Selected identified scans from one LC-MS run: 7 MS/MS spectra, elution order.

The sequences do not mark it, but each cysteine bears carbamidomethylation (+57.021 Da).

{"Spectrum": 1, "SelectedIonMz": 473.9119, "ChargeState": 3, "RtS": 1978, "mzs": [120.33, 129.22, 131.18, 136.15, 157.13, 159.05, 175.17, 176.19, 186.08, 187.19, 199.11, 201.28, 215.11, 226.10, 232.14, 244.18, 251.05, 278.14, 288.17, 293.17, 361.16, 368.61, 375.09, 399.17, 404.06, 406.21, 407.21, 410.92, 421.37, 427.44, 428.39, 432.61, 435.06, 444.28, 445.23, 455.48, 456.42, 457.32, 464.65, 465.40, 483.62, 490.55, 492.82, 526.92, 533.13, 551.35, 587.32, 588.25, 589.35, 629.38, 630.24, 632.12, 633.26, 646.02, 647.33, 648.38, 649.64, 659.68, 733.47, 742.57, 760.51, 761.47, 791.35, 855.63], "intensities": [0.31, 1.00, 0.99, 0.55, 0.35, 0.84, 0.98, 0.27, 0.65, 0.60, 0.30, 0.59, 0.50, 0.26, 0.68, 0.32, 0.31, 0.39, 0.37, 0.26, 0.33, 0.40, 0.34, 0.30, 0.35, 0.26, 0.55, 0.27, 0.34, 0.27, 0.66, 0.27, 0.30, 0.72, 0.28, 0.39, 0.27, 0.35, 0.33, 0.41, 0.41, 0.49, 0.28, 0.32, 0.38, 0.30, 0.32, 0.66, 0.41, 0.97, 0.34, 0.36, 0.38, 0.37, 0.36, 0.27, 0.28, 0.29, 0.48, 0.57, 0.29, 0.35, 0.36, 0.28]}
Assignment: SANYEIIGKPDGR
Probability: 0.99
Formula: C61H98N18O21; Calculated monoisotopic mass: 1418.7154 Da; Bonds covered: 7 of 12
Assigned peaks: 131.18 [a2] | 136.15 [Y immonium] | 157.13 [y1-H2O] | 159.05 [b2] | 175.17 [y1] | 232.14 [y2] | 428.39 [y8(2+)] | 444.28 [y4] | 445.23 [y4 isotope] | 492.82 [y9(2+)] | 629.38 [y6] | 630.24 [y6 isotope] | 791.35 [b7] | 855.63 [y8]

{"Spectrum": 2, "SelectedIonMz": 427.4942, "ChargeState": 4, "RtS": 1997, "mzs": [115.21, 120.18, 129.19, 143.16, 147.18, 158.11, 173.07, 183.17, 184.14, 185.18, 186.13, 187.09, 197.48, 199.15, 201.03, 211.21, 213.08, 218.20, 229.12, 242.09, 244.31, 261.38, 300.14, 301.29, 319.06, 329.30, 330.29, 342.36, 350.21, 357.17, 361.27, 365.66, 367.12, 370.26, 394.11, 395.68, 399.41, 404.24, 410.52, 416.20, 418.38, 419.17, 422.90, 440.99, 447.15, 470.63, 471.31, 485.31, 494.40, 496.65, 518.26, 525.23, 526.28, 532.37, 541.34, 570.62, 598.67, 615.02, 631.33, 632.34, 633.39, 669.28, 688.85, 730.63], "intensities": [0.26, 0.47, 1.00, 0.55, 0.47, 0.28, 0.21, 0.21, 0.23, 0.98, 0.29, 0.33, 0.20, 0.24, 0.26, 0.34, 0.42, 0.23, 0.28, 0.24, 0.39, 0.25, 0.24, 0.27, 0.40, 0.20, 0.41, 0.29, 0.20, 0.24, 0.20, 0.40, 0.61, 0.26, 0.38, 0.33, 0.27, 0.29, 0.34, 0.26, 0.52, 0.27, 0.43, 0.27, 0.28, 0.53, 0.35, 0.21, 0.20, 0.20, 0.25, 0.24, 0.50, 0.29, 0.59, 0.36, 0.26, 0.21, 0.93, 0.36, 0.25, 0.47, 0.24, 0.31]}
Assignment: AAVEAALGAGKHVVTANK
Probability: 0.99
Formula: C74H127N23O23; Calculated monoisotopic mass: 1705.9475 Da; Bonds covered: 9 of 17
Assigned peaks: 115.21 [a2] | 129.19 [y1-H2O] | 143.16 [b2] | 147.18 [y1] | 242.09 [b3] | 261.38 [y2] | 342.36 [y10(3+) or b8(2+)] | 470.63 [b11(2+)] | 532.37 [y5] | 541.34 [y11(2+)] | 631.33 [y6] | 632.34 [y6 isotope] | 669.28 [y14(2+)]

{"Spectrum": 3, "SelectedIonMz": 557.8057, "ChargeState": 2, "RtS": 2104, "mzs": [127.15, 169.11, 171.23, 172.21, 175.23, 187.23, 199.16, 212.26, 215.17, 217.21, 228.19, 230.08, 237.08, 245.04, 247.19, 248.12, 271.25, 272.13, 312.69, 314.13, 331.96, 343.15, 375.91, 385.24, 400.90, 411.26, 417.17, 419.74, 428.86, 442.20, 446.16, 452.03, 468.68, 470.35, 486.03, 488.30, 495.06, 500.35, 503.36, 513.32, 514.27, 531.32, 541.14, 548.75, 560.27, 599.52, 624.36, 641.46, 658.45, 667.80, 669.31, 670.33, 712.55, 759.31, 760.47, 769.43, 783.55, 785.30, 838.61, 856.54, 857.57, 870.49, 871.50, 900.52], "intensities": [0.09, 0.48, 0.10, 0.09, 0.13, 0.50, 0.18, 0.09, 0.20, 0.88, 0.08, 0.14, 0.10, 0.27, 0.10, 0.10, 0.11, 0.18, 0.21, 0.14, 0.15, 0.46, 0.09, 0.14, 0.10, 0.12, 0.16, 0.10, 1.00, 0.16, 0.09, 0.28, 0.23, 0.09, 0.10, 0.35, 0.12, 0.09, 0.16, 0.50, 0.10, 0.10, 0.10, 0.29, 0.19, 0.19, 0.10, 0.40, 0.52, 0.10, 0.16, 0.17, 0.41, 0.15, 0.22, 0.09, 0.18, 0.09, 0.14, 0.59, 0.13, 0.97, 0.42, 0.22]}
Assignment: IMSAAQAVAPR
Probability: 0.99
Formula: C47H83N15O14S; Calculated monoisotopic mass: 1113.5965 Da; Bonds covered: 9 of 10
Assigned peaks: 175.23 [y1] | 217.21 [a2] | 245.04 [b2] | 272.13 [y2] | 314.13 [b3-H2O] | 343.15 [y3] | 385.24 [b4-H2O] | 442.20 [y4] | 513.32 [y5] | 514.27 [y5 isotope] | 548.75 [prec-H2O(2+)] | 624.36 [y6-NH3] | 641.46 [y6] | 712.55 [y7] | 783.55 [y8] | 870.49 [y9] | 871.50 [y9 isotope]

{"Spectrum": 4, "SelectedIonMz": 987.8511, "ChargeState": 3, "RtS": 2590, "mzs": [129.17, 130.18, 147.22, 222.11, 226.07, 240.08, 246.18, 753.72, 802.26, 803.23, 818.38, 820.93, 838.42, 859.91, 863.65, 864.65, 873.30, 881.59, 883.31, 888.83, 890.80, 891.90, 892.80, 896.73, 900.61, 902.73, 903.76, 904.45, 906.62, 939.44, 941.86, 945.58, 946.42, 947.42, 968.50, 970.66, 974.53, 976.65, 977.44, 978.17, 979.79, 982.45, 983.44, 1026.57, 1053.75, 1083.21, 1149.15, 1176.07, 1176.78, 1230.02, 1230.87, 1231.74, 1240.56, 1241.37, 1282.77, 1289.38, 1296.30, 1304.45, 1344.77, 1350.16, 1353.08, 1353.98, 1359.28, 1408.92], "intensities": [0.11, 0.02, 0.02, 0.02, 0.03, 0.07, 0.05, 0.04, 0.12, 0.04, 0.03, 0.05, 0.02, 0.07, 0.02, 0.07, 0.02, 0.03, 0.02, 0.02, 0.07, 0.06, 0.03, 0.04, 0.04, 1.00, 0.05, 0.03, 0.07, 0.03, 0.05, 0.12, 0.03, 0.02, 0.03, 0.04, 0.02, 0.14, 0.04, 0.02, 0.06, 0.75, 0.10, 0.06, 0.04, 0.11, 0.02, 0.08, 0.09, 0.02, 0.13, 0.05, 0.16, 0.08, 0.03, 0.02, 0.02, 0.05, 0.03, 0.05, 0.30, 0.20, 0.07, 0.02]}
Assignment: EKPQEGEIVAVGPGARDEQGRVNALDVK
Probability: 0.90
Formula: C125H209N39O44; Calculated monoisotopic mass: 2960.5316 Da; Bonds covered: 6 of 27
Assigned peaks: 129.17 [y1-H2O] | 147.22 [y1] | 240.08 [b2-H2O] | 246.18 [y2] | 976.65 [y19(2+)] | 1240.56 [y24(2+)] | 1304.45 [y25(2+)] | 1353.08 [y26(2+)]

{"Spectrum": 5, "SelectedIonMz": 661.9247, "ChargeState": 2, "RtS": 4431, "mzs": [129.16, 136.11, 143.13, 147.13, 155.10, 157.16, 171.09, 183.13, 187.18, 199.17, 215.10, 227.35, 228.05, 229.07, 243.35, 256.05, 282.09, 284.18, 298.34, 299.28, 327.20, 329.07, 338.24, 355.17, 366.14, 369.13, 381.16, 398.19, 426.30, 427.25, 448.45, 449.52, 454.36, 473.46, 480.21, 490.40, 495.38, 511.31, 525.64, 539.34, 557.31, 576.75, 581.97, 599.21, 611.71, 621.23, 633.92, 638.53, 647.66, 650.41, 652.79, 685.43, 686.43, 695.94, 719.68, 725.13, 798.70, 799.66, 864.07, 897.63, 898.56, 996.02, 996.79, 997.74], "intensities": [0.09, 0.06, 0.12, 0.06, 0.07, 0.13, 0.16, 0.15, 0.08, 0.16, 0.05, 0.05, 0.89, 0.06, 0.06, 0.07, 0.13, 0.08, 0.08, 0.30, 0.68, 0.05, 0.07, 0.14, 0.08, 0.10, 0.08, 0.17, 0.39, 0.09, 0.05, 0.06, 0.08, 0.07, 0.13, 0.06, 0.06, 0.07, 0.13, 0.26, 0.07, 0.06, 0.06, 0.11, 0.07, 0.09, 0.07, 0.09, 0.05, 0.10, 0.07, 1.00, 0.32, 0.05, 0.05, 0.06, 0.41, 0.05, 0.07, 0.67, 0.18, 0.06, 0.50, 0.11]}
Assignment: GVAVVVIPGTVALK
Probability: 0.99
Formula: C62H111N15O16; Calculated monoisotopic mass: 1321.8333 Da; Bonds covered: 7 of 13
Assigned peaks: 129.16 [a2 or y1-H2O] | 147.13 [y1] | 157.16 [b2] | 228.05 [b3] | 299.28 [a4] | 327.20 [b4] | 426.30 [b5] | 427.25 [b5 isotope] | 449.52 [y9(2+)] | 638.53 [b7] | 685.43 [y7] | 686.43 [y7 isotope] | 798.70 [y8] | 799.66 [y8 isotope] | 897.63 [y9] | 898.56 [y9 isotope] | 996.79 [y10] | 997.74 [y10 isotope]

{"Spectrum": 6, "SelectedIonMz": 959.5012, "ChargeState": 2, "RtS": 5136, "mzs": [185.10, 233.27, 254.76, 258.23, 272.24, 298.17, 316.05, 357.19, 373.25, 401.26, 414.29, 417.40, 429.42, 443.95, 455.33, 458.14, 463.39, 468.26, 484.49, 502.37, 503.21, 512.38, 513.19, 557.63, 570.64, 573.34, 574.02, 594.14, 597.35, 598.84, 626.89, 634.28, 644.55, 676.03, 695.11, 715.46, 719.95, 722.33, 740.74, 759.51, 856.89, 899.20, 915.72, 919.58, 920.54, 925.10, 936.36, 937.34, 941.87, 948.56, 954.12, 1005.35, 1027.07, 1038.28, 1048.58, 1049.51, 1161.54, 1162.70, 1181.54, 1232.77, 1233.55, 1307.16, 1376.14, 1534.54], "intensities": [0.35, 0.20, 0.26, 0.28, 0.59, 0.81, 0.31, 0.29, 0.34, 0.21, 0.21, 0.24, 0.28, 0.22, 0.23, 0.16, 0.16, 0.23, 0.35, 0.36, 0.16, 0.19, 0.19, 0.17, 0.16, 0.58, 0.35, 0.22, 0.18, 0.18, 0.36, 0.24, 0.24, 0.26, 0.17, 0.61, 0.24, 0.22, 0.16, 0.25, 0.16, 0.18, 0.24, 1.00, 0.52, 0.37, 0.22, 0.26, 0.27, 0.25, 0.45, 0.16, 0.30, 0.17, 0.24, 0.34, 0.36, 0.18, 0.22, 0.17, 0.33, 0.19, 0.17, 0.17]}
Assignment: TTLIGAEAIEGFAAAETPR
Probability: 0.99
Formula: C84H136N22O29; Calculated monoisotopic mass: 1916.9844 Da; Bonds covered: 13 of 18
Assigned peaks: 185.10 [b2-H2O] | 272.24 [y2] | 298.17 [b3-H2O] | 316.05 [b3] | 373.25 [y3] | 401.26 [a4] | 429.42 [b4] | 468.26 [b5-H2O] | 502.37 [y4] | 503.21 [y4 isotope] | 557.63 [b6] | 573.34 [y5] | 644.55 [y6] | 715.46 [y7] | 919.58 [y9] | 920.54 [y9 isotope] | 1048.58 [y10] | 1161.54 [y11] | 1162.70 [y11 isotope] | 1232.77 [y12]

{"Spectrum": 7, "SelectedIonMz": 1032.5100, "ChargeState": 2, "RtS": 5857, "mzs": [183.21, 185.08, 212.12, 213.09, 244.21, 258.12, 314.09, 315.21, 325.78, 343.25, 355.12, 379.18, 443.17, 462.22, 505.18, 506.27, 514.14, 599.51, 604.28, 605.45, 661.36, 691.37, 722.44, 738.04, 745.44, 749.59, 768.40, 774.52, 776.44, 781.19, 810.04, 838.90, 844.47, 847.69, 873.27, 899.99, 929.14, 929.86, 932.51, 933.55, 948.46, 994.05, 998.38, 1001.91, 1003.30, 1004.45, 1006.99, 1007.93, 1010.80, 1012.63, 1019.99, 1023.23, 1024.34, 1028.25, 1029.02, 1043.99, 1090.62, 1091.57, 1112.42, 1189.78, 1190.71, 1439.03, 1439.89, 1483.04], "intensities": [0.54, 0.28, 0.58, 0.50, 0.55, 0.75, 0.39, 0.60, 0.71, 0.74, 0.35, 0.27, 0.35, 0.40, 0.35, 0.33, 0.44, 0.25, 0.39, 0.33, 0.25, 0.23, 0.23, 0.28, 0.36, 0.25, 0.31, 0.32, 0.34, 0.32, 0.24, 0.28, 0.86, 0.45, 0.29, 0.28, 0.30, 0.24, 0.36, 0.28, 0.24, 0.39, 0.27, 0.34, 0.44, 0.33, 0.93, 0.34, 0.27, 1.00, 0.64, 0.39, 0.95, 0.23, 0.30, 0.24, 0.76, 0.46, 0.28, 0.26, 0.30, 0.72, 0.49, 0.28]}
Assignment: EAGLPDYEVSAWNAVFAPK
Probability: 0.99
Formula: C96H138N22O29; Calculated monoisotopic mass: 2063.0000 Da; Bonds covered: 8 of 18
Assigned peaks: 244.21 [y2] | 258.12 [b3] | 315.21 [y3] | 343.25 [a4] | 462.22 [y4] | 847.69 [y15(2+)] | 932.51 [y8] | 933.55 [y8 isotope] | 1023.23 [prec-H2O(2+)] | 1090.62 [y10] | 1091.57 [y10 isotope] | 1189.78 [y11]

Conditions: Sample organism: Methylorubrum extorquens PA1. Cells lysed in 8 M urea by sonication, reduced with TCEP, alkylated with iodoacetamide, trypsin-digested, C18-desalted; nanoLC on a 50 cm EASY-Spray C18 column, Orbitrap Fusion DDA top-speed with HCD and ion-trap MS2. Recorded for this sample: strain: PA1; material: bacterial cells; setting: in planta (Arabidopsis thaliana phyllosphere). enzyme=trypsin. Setup: Orbitrap Fusion, HCD. Fragment tolerance: 0.5 m/z.